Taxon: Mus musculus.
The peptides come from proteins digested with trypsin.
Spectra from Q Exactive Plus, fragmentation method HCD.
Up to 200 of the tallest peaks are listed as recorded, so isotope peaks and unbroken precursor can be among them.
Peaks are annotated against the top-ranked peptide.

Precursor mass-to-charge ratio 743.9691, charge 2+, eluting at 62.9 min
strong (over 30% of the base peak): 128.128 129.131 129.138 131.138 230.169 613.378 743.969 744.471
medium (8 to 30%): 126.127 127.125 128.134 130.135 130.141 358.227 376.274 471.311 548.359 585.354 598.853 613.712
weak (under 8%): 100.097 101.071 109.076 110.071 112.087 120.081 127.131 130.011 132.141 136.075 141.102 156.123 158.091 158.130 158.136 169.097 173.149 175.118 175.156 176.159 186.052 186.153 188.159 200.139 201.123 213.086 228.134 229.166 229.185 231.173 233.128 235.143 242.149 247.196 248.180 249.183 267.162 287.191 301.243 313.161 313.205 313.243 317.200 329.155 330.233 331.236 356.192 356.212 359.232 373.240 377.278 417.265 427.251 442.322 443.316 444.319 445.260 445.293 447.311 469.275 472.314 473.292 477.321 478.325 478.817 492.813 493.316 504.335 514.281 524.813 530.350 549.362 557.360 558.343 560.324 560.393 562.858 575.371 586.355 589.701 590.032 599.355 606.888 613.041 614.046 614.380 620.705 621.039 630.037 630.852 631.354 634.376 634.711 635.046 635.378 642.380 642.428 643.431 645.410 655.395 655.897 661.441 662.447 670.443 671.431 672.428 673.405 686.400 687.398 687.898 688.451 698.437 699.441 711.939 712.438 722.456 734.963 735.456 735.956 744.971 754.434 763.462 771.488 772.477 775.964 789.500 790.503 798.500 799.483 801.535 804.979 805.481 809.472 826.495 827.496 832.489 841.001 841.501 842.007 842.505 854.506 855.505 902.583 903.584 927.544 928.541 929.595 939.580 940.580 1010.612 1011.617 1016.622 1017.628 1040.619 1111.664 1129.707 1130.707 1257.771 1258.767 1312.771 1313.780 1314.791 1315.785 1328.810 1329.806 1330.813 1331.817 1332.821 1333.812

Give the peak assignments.
Imm-Q at 101.071, tag reporter at 126.127, tag reporter at 127.125, tag reporter at 127.131, tag reporter at 128.128, tag reporter at 128.134, tag reporter at 129.131, tag reporter at 129.138, tag reporter at 130.135, tag reporter at 130.141, tag reporter at 131.138, tag reporter iso1 at 132.141, tag ion at 230.169, tag ion iso1 at 231.173, a1+ at 330.233, a1+ iso1 at 331.236, internal-NIQ at 356.192, b1+ at 358.227, b1+ iso1 at 359.232, y1+ at 376.274, y1+ iso1 at 377.278, a2+ at 443.316, a2+ iso1 at 444.319, internal-INIQ at 469.275, b2+ at 471.311, b2+ iso1 at 472.314, y2+ at 477.321, y2+ iso1 at 478.325, y3-H2O+ at 530.350, y3+ at 548.359, y3+ iso1 at 549.362, a3+ at 557.360, b3+ at 585.354, b3+ iso1 at 586.355, y4-H2O+ at 643.431, y4+ at 661.441, y4+ iso1 at 662.447, a4+ at 670.443, b4+ at 698.437, b4+ iso1 at 699.441, precursor-H2O++ at 734.963, precursor-NH3++ at 735.456, precursor-NH3++ iso1 at 735.956, precursor++ at 743.969, precursor++ iso1 at 744.471, precursor++ iso2 at 744.971, y5-H2O+ at 771.488, y5-NH3+ at 772.477, y5+ at 789.500, y5+ iso1 at 790.503, a5+ at 798.500, b5-NH3+ at 809.472, b5+ at 826.495, b5+ iso1 at 827.496, y6+ at 902.583, y6+ iso1 at 903.584, b6+ at 939.580, b6+ iso1 at 940.580, b7+ at 1010.612, b7+ iso1 at 1011.617, y7+ at 1016.622, y7+ iso1 at 1017.628, b8+ at 1111.664, y8+ at 1129.707, y8+ iso1 at 1130.707

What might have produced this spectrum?
[TMT6plex]-QINIQLATK[TMT6plex] (99%)

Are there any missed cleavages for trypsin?
No site was missed.

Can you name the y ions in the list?
y1, y2, y3, y4, y5, y6, y7 and y8.